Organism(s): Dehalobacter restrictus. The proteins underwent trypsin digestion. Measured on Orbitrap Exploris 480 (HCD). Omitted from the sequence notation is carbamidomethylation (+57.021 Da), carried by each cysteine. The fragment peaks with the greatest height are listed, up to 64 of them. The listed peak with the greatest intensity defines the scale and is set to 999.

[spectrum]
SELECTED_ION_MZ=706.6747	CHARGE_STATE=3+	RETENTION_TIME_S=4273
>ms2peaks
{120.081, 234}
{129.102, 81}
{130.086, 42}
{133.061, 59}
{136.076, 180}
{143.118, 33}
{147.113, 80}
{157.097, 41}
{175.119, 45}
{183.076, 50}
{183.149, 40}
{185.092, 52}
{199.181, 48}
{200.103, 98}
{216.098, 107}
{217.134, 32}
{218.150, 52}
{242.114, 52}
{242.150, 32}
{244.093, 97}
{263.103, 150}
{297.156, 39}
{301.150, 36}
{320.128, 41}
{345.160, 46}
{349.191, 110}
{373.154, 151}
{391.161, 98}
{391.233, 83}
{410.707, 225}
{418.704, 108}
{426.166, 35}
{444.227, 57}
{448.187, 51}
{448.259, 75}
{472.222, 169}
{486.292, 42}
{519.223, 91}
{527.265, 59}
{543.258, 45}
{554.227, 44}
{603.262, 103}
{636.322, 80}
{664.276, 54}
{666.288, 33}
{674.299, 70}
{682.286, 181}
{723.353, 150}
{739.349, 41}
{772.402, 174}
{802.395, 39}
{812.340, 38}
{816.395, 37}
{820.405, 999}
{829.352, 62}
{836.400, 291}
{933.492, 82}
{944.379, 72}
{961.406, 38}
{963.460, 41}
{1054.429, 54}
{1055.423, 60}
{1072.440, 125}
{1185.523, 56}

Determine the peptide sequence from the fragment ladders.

The 3+ precursor at m/z 706.6747 corresponds to a neutral mass of 2117.002 Da.

Here is the y series, read from the C-terminus and starting from water plus a proton (19.018):
y1 147.113: +128.095 = K
y2 218.150: +71.037 = A
y3 349.191: +131.041 = M
y4 448.259: +99.068 = V
y6 636.322: +188.063 = a gap that may be G + M, or S + T (this step gives no order)
y7 723.353: +87.031 = S
y8 820.405: +97.052 = P
y9 933.492: +113.087 = L/I
Beyond the last y ion, up to the whole peptide (MH+): 1184.52 = an unresolved gap

Beginning at a proton (1.007), read the b ions from the N-terminus:
b2 200.103: +199.096 = a gap that may be A + Q (this step gives no order)
b3 301.150: +101.047 = T
b4 448.187: +147.037 = M(+15.99)
b5 519.223: +71.036 = A
b6 682.286: +163.063 = Y
b7 829.352: +147.066 = F
b8 944.379: +115.027 = D
b9 1072.440: +128.061 = Q
b10 1185.523: +113.083 = L/I

Reading, N- to C-terminus: [gap 199.096]TM(ox)AYFDQLLPS[gap 188.063]VMAK (unresolved stretches are given as masses). L stands for leucine or isoleucine, which have the same mass.

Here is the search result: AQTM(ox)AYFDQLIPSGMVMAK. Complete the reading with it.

The gap of 199.096 is AQ, calculated 199.096.
The gap of 188.063 is GM, calculated 188.062.
The whole peptide comes to 2117.000 Da, against 2117.002 measured.

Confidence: 99%
Annotation:
- y1, 147.113
- y2, 218.150
- y3, 349.191
- y4, 448.259
- y6, 636.322
- y7, 723.353
- y8, 820.405
- y8++, 410.707
- y9, 933.492
- b2, 200.103
- b3, 301.150
- b4, 448.187
- b5, 519.223
- b6, 682.286
- b7, 829.352
- b8, 944.379
- b9, 1072.440
- b10, 1185.523
- y1-H2O, 129.102
- y1-NH3, 130.086
- y8-H2O, 802.395
- b2-NH3, 183.076
- b6-H2O, 664.276
- b9-H2O, 1054.429
- b9-NH3, 1055.423
- int. PS-CO, 157.097
- int. PS, 185.092
- int. DQ-CO, 216.098
- int. PSG, 242.114
- int. QL, 242.150
- int. DQ, 244.093
- int. FD, 263.103
- int. TM(ox)A, 320.128
- int. PSGM, 373.154
- int. FDQ, 391.161
- int. YFD, 426.166
- int. PSGMV, 472.222
- int. YFDQ, 554.227
- int. PSGMVM, 603.262
- imm. F, 120.081
- imm. Y, 136.076